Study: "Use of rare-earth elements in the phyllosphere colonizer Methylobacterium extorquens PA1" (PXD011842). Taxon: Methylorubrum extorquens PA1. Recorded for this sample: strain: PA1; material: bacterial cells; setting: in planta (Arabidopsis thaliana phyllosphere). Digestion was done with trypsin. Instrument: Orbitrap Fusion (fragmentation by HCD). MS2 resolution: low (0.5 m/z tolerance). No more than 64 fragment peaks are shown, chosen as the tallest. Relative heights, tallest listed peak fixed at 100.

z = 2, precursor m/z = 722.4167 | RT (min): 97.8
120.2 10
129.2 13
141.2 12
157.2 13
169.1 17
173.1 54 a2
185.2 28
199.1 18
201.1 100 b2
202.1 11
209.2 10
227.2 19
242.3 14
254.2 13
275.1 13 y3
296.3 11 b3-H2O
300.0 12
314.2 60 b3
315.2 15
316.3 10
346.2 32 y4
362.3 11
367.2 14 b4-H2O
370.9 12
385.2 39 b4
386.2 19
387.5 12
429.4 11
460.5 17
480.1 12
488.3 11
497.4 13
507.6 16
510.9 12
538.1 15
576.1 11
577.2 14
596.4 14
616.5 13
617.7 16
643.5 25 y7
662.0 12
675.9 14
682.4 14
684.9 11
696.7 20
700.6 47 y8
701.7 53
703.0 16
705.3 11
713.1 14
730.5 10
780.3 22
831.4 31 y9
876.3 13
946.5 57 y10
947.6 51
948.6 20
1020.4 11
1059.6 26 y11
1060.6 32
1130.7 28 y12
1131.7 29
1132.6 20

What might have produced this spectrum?
SLLALDMGALIAGAK
Probability correct: 0.99
Other contenders: -

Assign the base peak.
Peak at m/z 201.1, assigned b2: the first 2 residues (SL), charge 1+.

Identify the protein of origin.
Chaperone protein ClpB (clpB, B7L2I0), residues 237 to 251.

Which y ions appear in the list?
y3, y4, y7, y8, y9, y10, y11 and y12.

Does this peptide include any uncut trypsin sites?
Missed cleavages: none.